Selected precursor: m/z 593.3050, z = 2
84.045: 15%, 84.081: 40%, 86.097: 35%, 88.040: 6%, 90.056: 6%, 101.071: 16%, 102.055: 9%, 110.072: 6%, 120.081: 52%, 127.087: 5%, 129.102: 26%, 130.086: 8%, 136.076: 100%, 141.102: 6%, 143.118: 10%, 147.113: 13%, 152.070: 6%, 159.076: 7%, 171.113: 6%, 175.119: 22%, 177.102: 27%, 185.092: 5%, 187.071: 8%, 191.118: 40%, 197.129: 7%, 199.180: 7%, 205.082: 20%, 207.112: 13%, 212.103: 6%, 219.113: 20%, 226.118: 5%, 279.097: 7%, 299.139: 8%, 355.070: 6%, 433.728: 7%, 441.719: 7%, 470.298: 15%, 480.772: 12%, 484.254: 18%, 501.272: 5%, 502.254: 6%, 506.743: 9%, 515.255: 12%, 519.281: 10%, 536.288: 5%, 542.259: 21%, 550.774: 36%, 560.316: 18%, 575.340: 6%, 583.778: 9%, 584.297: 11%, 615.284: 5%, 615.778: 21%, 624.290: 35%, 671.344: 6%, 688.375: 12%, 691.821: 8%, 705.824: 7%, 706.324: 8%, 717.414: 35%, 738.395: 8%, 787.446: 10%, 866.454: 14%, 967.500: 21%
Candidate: AFTGAYWNKK
Match confidence: 98%
Modifications: none
Molecular formula: C57H80N14O14
Cleavages seen: 4 of 9
Precursor neutral mass: 1184.595 Da
Assignments: 147.113 [y1] | 738.395 [y5] | 866.454 [y7] | 433.728 [y7²⁺] | 967.500 [y8] | 484.254 [y8²⁺] | 219.113 [b2] | 129.102 [y1-H2O] | 130.086 [y1-NH3] | 191.118 [a2] | 584.297 [precursor-H2O²⁺] | 84.081 [immonium K-NH3] | 120.081 [immonium F] | 136.076 [immonium Y]

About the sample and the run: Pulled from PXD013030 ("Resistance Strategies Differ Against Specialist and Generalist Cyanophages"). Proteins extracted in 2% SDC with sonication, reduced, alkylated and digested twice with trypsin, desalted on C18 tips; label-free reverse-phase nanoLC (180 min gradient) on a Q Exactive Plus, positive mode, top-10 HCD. Sample conditions: organism: Synechococcus; treatment: cyanophage infection. Digestion: trypsin. These are HCD spectra.